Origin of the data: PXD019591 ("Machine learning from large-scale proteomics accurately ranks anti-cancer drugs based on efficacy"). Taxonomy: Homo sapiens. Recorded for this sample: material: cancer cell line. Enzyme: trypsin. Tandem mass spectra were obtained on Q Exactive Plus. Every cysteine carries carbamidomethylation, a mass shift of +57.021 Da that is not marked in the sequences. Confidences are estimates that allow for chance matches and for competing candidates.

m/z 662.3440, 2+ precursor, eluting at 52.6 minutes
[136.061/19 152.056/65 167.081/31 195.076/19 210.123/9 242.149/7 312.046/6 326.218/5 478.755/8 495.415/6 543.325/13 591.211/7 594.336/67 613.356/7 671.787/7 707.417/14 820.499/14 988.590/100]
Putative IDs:
1. AS(+79.97)PPALLPGPAPR (strong)
Monoisotopic mass: 1322.6748 Da
Precursor mass error: -1.0 ppm
Bonds covered: 5 of 12
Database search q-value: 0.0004
Protein match: Ankyrin repeat domain-containing protein SOWAHB (SOWAHB, A6NEL2)
Residues: 270-282
Order not fixed by the main ion series: A1-S2, P4-A5, P8-R13
Annotated peaks: y11++ at 543.33, y6 at 594.34, prec-H3PO4++ at 613.36, y7 at 707.42, y8 at 820.50, y10 at 988.59